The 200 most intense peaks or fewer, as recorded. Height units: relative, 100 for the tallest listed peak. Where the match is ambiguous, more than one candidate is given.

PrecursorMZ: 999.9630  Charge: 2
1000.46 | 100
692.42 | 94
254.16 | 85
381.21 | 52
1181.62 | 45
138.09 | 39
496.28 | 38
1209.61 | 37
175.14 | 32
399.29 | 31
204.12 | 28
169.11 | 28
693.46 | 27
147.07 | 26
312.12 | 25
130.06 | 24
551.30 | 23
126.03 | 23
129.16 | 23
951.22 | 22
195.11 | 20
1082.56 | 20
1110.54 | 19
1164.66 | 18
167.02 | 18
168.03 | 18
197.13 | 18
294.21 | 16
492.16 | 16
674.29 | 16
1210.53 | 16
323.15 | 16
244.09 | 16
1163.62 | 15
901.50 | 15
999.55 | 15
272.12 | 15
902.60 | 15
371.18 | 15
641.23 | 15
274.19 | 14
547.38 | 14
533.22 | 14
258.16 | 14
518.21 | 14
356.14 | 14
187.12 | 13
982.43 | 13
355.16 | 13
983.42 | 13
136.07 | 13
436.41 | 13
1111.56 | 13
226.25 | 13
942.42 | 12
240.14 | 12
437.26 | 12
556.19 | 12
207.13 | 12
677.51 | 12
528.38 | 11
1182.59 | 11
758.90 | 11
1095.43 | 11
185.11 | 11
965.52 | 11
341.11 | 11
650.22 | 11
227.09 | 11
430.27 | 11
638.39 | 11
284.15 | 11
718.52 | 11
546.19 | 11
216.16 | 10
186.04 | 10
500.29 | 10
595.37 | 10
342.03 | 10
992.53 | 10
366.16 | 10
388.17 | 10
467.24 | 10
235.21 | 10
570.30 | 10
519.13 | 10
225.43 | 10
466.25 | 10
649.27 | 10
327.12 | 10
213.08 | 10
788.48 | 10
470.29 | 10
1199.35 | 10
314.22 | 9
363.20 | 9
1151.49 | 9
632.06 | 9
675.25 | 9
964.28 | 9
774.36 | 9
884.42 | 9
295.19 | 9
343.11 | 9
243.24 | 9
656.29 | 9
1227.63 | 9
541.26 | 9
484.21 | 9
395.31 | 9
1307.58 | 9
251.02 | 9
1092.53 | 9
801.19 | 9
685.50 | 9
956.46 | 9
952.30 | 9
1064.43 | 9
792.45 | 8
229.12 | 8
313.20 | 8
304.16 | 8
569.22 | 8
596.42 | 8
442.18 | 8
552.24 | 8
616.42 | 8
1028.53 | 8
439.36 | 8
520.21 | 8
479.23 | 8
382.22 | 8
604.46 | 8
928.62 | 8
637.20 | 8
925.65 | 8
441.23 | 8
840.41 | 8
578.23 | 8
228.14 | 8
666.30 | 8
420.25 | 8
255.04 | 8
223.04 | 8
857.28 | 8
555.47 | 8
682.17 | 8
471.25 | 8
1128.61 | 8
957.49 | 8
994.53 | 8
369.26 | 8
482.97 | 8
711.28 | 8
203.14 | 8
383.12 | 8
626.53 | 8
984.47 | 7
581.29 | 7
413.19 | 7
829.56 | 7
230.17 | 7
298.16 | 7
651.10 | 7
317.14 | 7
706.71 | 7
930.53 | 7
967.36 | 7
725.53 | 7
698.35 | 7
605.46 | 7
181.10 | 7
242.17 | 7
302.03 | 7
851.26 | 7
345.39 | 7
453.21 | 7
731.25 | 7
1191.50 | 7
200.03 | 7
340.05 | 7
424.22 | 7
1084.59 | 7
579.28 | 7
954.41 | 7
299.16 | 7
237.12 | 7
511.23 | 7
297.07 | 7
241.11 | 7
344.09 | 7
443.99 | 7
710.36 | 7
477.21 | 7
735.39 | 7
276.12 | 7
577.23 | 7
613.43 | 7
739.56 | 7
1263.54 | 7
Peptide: RPS[+79.9663]LDSTENQVPVDSFK (fairly confident)
PTMs: phosphorylation on S3
Calculated mass: 1997.9096 Da
Precursor mass error: +0.9 ppm
Matched intensity: 26%
Bond coverage: 9 of 16
Source protein: Proto-oncogene tyrosine-protein kinase receptor Ret (Ret, P35546)
Residues: 695-711
Fragment ions: a1 (129.16), y1-NH3 (130.06), y1 (147.07), a2 (226.25), b2-NH3 (237.12), b2 (254.16), y2-H2O (276.12), y2 (294.21), b3-H3PO4 (323.15), y3-H2O (363.20), y3 (381.21), y3 13C (382.22), y4-NH3 (479.23), y4 (496.28), b5-H3PO4 (551.30), b5-H3PO4 13C (552.24), y5-H2O (577.23), y5 (595.37), b6-H3PO4 (638.39), b5 (649.27), y6 (692.42), y6 13C (693.46), y7-NH3 (774.36), y8-H2O (901.50), b9-H3PO4 (982.43), b10-H3PO4 (1110.54), b10-H3PO4 13C (1111.56), b10-NH3 (1191.50), b11-H3PO4 (1209.61), b11-H3PO4 13C (1210.53), y11 (1263.54), b11 (1307.58)

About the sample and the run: Sample organism: Mus musculus. Source instrument: Orbitrap Fusion Lumos. Fragments were measured at unit resolution, so match them within 0.5 m/z.